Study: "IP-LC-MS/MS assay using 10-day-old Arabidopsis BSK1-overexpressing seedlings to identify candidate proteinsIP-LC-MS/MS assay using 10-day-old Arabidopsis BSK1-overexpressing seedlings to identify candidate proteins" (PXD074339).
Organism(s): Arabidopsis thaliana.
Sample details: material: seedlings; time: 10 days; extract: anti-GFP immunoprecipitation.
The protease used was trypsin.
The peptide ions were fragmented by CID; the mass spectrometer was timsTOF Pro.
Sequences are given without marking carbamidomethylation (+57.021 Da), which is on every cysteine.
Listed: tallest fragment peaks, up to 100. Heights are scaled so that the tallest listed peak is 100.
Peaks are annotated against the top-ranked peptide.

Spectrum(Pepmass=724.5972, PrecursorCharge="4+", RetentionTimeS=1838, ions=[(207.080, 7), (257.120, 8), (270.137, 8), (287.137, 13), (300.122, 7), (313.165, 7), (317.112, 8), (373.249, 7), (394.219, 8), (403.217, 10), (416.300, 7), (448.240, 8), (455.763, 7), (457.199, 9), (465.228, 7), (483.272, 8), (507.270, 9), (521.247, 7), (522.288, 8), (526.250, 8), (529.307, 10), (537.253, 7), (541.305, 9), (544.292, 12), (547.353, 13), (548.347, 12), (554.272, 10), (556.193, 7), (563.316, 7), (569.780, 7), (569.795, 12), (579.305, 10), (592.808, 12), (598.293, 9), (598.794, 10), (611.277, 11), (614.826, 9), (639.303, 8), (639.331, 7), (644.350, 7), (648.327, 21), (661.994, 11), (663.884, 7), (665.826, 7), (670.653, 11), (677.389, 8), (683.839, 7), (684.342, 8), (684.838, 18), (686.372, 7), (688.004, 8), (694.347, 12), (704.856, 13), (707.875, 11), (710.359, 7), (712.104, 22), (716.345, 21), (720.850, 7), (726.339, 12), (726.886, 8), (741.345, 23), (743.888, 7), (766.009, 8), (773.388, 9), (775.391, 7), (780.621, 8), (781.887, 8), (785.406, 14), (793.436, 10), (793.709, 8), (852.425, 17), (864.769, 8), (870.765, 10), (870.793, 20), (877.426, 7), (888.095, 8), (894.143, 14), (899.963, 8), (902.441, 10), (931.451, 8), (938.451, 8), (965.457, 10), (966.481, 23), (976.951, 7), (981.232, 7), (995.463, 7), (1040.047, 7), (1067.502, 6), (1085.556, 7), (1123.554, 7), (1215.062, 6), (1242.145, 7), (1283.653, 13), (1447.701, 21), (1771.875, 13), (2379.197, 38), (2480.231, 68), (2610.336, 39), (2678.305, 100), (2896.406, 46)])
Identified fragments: y3+ = 416.300; y6++ = 403.217; y7+ = 965.457; y12++ = 683.839; y13++ = 741.345; y21+ = 2379.197; y21+++ = 793.709; y22+ = 2480.231; b3+ = 287.137; b11++ = 569.780; y6-H2O++ = 394.219; y11-H2O++ = 639.303; y12++ iso1 = 684.342
Proposed sequence: SQAETGEIKGHYLN[Deamidated]ATAGTCEEMIKR, probability 0.40; or SQAETGEIKGHYLN[Deamidated]ATAGTCEEMLKR, probability 0.40; or something unlisted, probability 0.20
Neutral mass: 2894.360 Da